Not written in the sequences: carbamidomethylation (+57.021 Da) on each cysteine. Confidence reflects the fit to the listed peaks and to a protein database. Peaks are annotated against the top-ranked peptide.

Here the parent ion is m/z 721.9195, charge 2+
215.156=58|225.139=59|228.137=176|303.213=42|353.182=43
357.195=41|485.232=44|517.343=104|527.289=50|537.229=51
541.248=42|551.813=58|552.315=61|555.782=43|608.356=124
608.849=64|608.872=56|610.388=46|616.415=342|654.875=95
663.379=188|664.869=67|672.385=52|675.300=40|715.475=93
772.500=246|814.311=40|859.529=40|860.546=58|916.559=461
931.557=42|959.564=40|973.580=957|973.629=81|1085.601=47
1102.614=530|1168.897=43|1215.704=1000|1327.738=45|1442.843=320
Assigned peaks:
303.213  y2
517.343  y4
616.415  y5
715.475  y6
772.500  y7
859.529  y8
916.559  y9
973.580  y10
1102.614  y11
551.813  y11++
1215.704  y12
608.356  y12++
672.385  y13++
228.137  b2
527.289  b5
1085.601  y11-NH3
663.379  y13-H2O++
552.315  y11++ 13C
First choice: VQIEGGSGVVTLKR
Confidence: 99%
Mods: none; Calculated monoisotopic mass: 1441.8253 Da; Precursor mass error: -0.6 ppm; Bonds covered: 11 of 13; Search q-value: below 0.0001; From protein: Complement C3-like (LOC116042833, A0A8C9WYS2); Residues: 297-310; Measured neutral mass: 1441.824 Da; Residues whose order the peaks leave open: T11-L12, K13-R14

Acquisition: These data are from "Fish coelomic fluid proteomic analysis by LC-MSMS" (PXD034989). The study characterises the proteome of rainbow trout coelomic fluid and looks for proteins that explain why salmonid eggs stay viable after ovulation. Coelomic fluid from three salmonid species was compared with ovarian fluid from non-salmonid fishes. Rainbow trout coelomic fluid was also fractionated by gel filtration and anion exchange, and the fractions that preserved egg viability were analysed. The digest was prepared with trypsin. Analysis was carried out on timsTOF Pro.